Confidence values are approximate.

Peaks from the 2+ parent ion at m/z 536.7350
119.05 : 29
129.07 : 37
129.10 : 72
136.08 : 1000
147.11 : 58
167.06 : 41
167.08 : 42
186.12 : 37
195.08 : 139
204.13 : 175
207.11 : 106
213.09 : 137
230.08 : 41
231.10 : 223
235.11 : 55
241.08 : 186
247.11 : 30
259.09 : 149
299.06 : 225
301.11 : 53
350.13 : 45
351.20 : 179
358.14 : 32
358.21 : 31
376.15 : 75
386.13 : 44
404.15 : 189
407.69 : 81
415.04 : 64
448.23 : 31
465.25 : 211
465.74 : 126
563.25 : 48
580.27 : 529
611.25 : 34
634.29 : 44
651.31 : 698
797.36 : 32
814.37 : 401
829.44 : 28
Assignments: 147.11: y1 +K, 204.13: y2 +G, 351.20: y3 +F, 465.25: y4 +N, 580.27: y5 +D, 651.31: y6 +A, 814.37: y7 +Y, 407.69: y7(2+), 259.09: b2 +EE, 129.10: y1-H2O, 186.12: y2-H2O, 563.25: y5-NH3, 634.29: y6-NH3, 797.36: y7-NH3, 241.08: b2-H2O, 404.15: b3-H2O, 231.10: a2, 207.11: internal YA-CO, 230.08: internal DN, 235.11: internal YA, 301.11: internal ADN, 350.13: internal YAD, 136.08: Imm-Y
Match: EEYADNFGK (99%)
Modified residues: none
Monoisotopic mass: 1071.4509 Da
Intensity explained: 80%
Bonds covered: 7 of 8
From protein: Calreticulin-3 (CALR3, Q96L12)
Taxon: Homo sapiens
Precursor neutral mass: 1071.455 Da
Order not shown by the fragments: none

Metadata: organism=Homo sapiens. The fragments were produced by HCD.